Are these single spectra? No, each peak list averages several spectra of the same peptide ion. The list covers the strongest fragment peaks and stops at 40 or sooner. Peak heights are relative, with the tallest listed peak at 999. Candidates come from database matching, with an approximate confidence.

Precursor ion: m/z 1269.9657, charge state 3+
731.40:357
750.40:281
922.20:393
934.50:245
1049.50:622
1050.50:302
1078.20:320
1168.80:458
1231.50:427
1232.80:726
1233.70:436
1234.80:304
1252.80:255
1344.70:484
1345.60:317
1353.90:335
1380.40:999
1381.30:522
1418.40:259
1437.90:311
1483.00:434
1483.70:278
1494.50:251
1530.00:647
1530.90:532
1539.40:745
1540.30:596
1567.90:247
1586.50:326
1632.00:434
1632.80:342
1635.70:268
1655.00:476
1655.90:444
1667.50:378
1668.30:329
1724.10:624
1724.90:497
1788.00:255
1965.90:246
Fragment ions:
mz,ion
731.40,y7
750.40,b7
922.20,b17++
934.50,b9
1049.50,b10
1050.50,b10 iso1
1078.20,b21-H2O++
1168.80,b22++
1231.50,y11
1232.80,b23++
1344.70,y12
1345.60,y12 iso1
1353.90,b25++
1380.40,y25++
1418.40,b26++
1437.90,y26++
1483.00,b27++
1494.50,y27++
1530.00,y28++
1539.40,b28++
1567.90,b29++
1586.50,y29++
1632.00,b30++
1635.70,y14
1655.00,y30++
1667.50,b31++
1724.10,b32++
1788.00,b33++
1965.90,y18
Best match: SLEAVHLAIDAGYHHIDTASAYQIEEEIGQAIQSK
Match probability: 99%
Molecular formula: C167H259N45O57
Bonds covered: 20 of 34
Stretches of unproven order: S1-V5, A11-D17, T18-A21, S34-K35

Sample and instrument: Taxon: Rattus norvegicus. Fragmentation = CID. Fragments were measured at unit resolution, so match them within 0.5 m/z.